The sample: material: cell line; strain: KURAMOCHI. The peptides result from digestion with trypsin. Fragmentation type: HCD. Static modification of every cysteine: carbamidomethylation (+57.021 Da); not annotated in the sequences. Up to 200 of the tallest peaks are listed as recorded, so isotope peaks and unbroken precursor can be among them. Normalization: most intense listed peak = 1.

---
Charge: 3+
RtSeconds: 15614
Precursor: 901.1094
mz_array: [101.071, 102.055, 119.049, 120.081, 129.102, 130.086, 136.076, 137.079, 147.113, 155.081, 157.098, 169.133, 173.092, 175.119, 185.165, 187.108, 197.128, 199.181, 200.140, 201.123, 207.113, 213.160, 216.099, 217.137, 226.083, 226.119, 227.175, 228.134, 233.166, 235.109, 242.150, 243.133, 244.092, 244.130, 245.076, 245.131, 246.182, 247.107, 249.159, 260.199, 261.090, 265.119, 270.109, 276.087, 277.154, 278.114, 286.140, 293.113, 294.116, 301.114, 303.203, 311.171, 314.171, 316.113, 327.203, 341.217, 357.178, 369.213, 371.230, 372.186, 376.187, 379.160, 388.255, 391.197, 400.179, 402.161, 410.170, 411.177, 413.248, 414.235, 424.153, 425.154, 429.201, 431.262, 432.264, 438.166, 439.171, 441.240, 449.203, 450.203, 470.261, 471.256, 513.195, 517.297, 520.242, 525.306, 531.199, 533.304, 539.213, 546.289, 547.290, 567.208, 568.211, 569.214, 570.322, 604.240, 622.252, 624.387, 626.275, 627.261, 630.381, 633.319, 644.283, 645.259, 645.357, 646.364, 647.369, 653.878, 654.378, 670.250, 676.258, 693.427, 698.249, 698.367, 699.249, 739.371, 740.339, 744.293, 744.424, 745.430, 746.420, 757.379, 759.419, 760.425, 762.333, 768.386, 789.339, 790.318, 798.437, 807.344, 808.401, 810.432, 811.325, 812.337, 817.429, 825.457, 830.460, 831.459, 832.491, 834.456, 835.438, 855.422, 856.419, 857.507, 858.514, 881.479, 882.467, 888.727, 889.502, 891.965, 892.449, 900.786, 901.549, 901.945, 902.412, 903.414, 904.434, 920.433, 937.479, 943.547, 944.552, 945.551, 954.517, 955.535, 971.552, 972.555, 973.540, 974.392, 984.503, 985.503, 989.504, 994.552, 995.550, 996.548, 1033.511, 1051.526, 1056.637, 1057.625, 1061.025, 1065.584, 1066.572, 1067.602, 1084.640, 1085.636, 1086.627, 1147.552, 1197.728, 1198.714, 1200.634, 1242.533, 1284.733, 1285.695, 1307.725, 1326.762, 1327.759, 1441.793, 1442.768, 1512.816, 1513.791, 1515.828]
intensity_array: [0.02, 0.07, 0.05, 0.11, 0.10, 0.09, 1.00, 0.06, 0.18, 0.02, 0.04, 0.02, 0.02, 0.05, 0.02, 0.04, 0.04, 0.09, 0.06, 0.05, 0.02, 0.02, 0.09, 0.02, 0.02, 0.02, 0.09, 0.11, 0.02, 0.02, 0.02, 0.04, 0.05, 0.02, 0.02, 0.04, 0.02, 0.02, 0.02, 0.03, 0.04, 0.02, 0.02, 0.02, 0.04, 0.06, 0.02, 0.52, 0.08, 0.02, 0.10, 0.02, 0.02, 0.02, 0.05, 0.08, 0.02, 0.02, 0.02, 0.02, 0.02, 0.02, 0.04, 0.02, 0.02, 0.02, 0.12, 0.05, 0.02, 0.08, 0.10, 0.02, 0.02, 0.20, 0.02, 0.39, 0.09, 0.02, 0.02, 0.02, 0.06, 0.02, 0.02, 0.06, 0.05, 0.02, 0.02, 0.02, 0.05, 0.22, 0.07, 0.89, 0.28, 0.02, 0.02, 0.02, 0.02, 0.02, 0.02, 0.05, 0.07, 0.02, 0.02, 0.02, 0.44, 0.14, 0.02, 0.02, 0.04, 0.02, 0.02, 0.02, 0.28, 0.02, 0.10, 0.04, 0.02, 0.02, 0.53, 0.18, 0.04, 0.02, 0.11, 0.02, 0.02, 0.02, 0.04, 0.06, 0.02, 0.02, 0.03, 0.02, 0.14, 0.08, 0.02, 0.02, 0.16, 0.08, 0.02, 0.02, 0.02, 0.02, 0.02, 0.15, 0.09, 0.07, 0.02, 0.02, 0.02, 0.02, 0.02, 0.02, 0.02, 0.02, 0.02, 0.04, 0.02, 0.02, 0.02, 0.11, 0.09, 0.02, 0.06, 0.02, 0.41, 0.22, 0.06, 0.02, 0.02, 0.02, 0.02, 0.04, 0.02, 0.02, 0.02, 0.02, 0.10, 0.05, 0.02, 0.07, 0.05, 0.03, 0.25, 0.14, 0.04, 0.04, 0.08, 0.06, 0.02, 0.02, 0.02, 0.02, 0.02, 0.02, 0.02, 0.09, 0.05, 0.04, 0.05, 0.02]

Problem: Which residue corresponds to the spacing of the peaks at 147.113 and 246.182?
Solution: Gap of 99.069 observed, consistent with residue mass 99.068 for valine (V).

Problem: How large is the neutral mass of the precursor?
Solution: 2700.306 Da, from (m/z − 1.00728) × 3.

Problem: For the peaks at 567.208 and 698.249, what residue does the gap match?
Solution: The residue mass of methionine (M) is 131.040, which matches the gap of 131.041.

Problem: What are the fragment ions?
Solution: 147.113 is y1 +K, 246.182 is y2 +V, 303.203 is y3 +G, 431.262 is y4 +Q, 546.289 is y5 +D, 645.357 is y6 +V, 744.424 is y7 +V, 857.507 is y8 +L, 971.552 is y9 +N, 1084.640 is y10 +L, 1197.728 is y11 +L, 1326.762 is y12 +E, 1441.793 is y13 +D, 1512.816 is y14 +A, 438.166 is b3 +(pyro)-QYY, 567.208 is b4 +E, 698.249 is b5 +M, 974.392 is b7 +LY, 129.102 is y1-H2O, 130.086 is y1-NH3, 413.248 is y4-H2O, 414.235 is y4-NH3, 1067.602 is y10-NH3, 798.437 is y15-H2O(2+), 937.479 is y17-NH3(2+), 247.107 is a2, 410.170 is a3, 539.213 is a4, 670.250 is a5, 155.081 is internal TA-H2O, 157.098 is internal GV, 173.092 is internal TA, 185.165 is internal LV-CO, 199.181 is internal LL-CO, 200.140 is internal LN-CO, 213.160 is internal LV, 216.099 is internal NT, 217.137 is internal ML-CO, 227.175 is internal LL, 228.134 is internal LN, 243.133 is internal EL, 244.092 is internal DQ, 245.076 is internal DE, 245.131 is internal ML, 249.159 is internal LY-CO, 261.090 is internal EM, 265.119 is internal YE-CO, 277.154 is internal LY, 278.114 is internal YN, 293.113 is internal YE, 301.114 is internal DQG, 314.171 is internal VVD, 316.113 is internal ADE, 327.203 is internal NLV, 341.217 is internal LLN, 379.160 is internal YNT, 391.197 is internal LYN, 402.161 is internal NTAD, 424.153 is internal YEM, 429.201 is internal ADEL, 470.261 is internal ELLN, 101.071 is immonium Q, 102.055 is immonium E, 136.076 is immonium Y, 137.079 is immonium Y iso1, 294.116 is internal YE iso1, 425.154 is internal YEM iso1, 432.264 is y4 iso1, 439.171 is b3 iso1, 547.290 is y5 iso1, 568.211 is b4 iso1, 569.214 is b4 iso2, 646.364 is y6 iso1, 647.369 is y6 iso2, 699.249 is b5 iso1, 745.430 is y7 iso1, 858.514 is y8 iso1, 972.555 is y9 iso1, 1085.636 is y10 iso1, 1327.759 is y12 iso1

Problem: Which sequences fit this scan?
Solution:
  (pyro)-QYYEMLYNTADELLNLVVDQGVK (prob. 0.99)

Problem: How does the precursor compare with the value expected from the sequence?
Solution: Error +2.6 ppm vs. calculated m/z 901.1070.